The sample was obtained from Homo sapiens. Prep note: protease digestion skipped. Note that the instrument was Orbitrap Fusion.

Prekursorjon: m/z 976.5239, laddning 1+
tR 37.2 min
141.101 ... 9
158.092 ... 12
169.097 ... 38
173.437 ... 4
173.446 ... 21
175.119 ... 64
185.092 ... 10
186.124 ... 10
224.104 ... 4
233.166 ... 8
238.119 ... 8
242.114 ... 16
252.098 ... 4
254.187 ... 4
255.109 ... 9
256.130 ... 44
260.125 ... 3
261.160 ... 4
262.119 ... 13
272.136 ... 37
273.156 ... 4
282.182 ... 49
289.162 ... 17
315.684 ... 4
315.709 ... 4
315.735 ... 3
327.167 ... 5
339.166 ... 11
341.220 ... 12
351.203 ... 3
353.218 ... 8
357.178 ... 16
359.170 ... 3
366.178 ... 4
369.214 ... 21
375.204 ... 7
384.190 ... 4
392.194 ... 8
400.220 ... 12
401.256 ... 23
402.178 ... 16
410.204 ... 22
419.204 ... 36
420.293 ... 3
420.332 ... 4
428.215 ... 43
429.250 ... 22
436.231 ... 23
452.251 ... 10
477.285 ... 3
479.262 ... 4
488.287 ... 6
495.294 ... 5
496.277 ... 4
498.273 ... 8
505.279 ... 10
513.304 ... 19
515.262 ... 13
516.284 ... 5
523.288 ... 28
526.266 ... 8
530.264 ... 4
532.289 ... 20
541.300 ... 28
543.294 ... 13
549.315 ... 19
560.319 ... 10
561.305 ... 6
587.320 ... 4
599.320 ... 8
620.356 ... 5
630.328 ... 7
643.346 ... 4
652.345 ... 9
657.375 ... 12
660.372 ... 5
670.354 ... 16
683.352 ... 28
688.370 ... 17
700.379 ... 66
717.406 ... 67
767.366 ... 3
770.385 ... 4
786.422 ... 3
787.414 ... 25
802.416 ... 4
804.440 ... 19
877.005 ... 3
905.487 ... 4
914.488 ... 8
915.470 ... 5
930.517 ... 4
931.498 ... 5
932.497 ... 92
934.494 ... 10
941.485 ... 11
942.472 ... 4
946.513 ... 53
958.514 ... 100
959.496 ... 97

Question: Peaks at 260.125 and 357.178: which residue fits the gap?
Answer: Observed 97.053, residue mass 97.053, matched to proline (P).

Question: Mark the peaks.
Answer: 175.119 y1 +R | 289.162 y2 +N | 436.231 y3 +F | 549.315 y4 +L | 620.356 y5 +A | 717.406 y6 +P | 804.440 y7 +S | 905.487 y8 +T | 260.125 b3 +ATS | 357.178 b4 +P | 428.215 b5 +A | 541.300 b6 +L | 688.370 b7 +F | 802.416 b8 +N | 532.289 y4-NH3 | 700.379 y6-NH3 | 786.422 y7-H2O | 787.414 y7-NH3 | 339.166 b4-H2O | 410.204 b5-H2O | 523.288 b6-H2O | 670.354 b7-H2O | 400.220 a5 | 513.304 a6 | 660.372 a7 | 958.514 precursor-H2O | 959.496 precursor-NH3 | 141.101 internal-PA-CO | 169.097 internal-PA | 185.092 internal-SP | 233.166 internal-LF-CO | 238.119 internal-SPA-H2O | 256.130 internal-SPA | 261.160 internal-LF | 262.119 internal-FN | 282.182 internal-PAL | 369.214 internal-SPAL | 375.204 internal-LFN | 429.250 internal-PALF | 543.294 internal-PALFN

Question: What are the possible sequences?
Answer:
- ATSPALFNR | confident, 99%

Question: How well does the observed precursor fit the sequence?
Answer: By calculation the m/z is 976.5211, which means an error of +2.9 ppm.

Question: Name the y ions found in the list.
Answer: y1, y2, y3, y4, y5, y6, y7 and y8.

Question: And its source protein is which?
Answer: Cytoplasmic dynein 1 heavy chain 1 (DYNC1H1, Q14204), residues 3080 to 3088.